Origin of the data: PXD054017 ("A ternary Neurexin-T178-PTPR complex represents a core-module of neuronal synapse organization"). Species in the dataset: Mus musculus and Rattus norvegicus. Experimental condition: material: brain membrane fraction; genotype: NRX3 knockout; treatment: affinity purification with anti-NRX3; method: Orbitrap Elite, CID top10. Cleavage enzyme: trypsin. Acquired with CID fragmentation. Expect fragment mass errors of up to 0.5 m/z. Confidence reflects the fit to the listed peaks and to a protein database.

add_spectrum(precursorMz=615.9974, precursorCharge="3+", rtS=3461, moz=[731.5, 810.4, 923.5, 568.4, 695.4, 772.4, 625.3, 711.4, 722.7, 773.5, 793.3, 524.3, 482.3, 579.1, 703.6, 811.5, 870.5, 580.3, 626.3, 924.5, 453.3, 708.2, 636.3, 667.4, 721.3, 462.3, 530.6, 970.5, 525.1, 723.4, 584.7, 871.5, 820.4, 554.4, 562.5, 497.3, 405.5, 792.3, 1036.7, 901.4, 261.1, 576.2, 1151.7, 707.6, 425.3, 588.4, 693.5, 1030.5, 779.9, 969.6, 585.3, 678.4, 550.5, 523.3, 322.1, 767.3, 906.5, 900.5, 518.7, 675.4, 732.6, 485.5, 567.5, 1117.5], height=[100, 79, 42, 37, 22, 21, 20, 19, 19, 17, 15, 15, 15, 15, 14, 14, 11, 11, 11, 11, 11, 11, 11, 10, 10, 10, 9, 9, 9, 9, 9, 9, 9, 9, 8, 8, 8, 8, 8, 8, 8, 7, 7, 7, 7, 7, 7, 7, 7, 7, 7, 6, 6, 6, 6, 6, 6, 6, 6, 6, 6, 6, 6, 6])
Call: [Formyl]-DIKPDNVLLDVNGHIR
Reliability: 80%
Next best: DIK[Formyl]PDNVLLDVNGHIR (5%)
The peaks do not settle the modification site.
Observed mass: 1844.970 Da
Fragment ions, taking the likeliest candidate: y3 (425.3) | b8-H2O^2+ or y8-H2O^2+ (453.3) | y8^2+ or b8^2+ (462.3) | y4 or b4 (482.3) | b10-H2O^2+ (567.5) | y10^2+ (568.4) | b10^2+ (576.2) | y11^2+ (625.3) | y6-NH3 (678.4) | y6 (695.4) | b6 (711.4) | y13^2+ (731.5) | b14^2+ (779.9) | b7-NH3 or y7-NH3 (793.3) | y7 or b7 (810.4) | y8 or b8 (923.5) | y9 or b9 (1036.7) | b10 (1151.7)